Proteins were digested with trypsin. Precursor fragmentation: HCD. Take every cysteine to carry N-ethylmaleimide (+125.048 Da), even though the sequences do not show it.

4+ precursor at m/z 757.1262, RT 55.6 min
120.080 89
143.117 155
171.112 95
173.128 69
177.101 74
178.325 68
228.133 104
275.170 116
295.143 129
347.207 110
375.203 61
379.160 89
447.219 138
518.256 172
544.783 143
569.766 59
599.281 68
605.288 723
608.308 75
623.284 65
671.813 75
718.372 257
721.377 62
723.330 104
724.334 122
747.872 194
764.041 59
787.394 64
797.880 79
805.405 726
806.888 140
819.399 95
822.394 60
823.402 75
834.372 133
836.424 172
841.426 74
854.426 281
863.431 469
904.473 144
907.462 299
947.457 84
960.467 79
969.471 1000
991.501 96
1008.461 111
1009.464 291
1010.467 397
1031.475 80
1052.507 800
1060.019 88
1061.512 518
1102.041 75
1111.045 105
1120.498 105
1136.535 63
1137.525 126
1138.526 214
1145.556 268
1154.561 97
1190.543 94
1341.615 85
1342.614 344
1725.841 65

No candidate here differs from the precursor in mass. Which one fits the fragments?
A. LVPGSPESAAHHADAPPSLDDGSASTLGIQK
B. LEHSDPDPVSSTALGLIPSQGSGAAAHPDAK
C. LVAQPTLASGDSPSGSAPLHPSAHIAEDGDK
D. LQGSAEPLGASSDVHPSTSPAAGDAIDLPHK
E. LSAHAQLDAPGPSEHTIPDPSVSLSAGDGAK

Pick E, LSAHAQLDAPGPSEHTIPDPSVSLSAGDGAK.

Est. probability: 99%
Peak assignments: 275.170 -> y3; 447.219 -> y5; 518.256 -> y6; 605.288 -> y7; 718.372 -> y8; 805.405 -> y9; 904.473 -> y10; 991.501 -> y11; 544.783 -> y12(2+); 1060.019 -> y22(2+); 608.308 -> b6; 836.424 -> b8; 907.462 -> b9; 806.888 -> b16(2+); 1725.841 -> b17; 863.431 -> b17(2+); 969.471 -> b19(2+); 1061.512 -> b21(2+); 1111.045 -> b22(2+); 1154.561 -> b23(2+); 960.467 -> b30(3+); 787.394 -> y9-H2O; 819.399 -> b8-NH3; 797.880 -> b16-H2O(2+); 854.426 -> b17-H2O(2+); 1052.507 -> b21-H2O(2+); 1102.041 -> b22-H2O(2+); 1145.556 -> b23-H2O(2+); 173.128 -> a2
Probably mixed in: AVGFQGEVTWDSSK (2+), giving 171.112 -> b2; 228.133 -> b3; 375.203 -> b4; 723.330 -> y6; 822.394 -> y7; 1008.461 -> y9; 1190.543 -> b11